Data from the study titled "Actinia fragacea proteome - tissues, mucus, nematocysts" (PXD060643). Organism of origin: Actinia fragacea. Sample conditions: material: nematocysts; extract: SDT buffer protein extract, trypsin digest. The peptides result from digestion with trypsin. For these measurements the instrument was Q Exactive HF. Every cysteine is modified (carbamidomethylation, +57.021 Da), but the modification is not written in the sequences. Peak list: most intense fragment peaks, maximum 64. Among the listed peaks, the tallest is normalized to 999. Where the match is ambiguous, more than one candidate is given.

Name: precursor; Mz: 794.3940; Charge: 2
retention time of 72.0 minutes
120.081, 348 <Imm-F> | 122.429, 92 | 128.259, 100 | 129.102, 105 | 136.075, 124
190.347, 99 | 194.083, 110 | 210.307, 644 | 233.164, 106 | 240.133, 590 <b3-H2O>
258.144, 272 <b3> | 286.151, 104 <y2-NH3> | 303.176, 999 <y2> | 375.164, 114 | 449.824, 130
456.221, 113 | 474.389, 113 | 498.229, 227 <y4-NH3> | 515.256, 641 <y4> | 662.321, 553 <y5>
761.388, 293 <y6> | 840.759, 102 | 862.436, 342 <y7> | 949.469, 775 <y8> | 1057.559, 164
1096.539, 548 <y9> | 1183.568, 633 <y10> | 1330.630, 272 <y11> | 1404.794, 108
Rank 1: GTVFSFSTVFPDQR [secure, 99%]
Bond coverage: 9 of 13 | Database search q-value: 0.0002 | Protein: 18 kDa Sin3-associated polypeptide (LOC116308067, A0A6P8J3V7) | Protein positions: 104-117 | Neutral mass: 1586.773 Da | Residues whose order the peaks leave open: G1-V3, P11-D12, Q13-R14